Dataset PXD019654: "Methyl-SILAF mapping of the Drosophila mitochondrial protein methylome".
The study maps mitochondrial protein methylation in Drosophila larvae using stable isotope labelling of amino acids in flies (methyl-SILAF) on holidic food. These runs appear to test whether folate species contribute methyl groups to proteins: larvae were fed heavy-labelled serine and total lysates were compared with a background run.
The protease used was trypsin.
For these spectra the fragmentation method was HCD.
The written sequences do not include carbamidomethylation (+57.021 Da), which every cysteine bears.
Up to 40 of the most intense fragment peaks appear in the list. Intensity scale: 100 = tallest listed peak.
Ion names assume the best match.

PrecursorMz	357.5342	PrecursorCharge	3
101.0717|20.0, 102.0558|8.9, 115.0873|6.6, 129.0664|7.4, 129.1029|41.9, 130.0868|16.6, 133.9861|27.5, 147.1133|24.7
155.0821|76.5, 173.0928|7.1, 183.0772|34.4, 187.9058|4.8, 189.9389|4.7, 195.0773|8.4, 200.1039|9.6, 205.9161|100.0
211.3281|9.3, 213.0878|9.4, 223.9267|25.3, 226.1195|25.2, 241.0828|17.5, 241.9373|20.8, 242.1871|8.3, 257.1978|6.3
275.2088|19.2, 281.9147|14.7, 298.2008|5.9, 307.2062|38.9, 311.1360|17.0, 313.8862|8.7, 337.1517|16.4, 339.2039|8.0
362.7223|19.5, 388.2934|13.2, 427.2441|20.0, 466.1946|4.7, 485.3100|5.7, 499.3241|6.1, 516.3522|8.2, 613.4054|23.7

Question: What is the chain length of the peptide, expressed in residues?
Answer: 9 amino acid residues.

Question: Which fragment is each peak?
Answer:
y1	147.1133
y2	275.2088
y3	388.2934
y4	516.3522
y5	613.4054
y5^2	307.2062
y1-18	129.1029
y1-17	130.0868
y2-18	257.1978
y4-17	499.3241
y6-18^2	362.7223
y7-17^2	427.2441
b2-18	183.0772
b3-18	311.1360
a1	102.0558
a2	173.0928
internal PQI	339.2039
immonium Q	101.0717

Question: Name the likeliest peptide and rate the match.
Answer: EAQEPQIKK 99%

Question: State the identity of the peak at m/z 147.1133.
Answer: m/z 147.1133 = y1; the last residue (K), charge 1+.

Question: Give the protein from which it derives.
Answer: Succinate dehydrogenase [ubiquinone] iron-sulfur subunit, mitochondrial (SdhB, P21914), residues 40 to 48.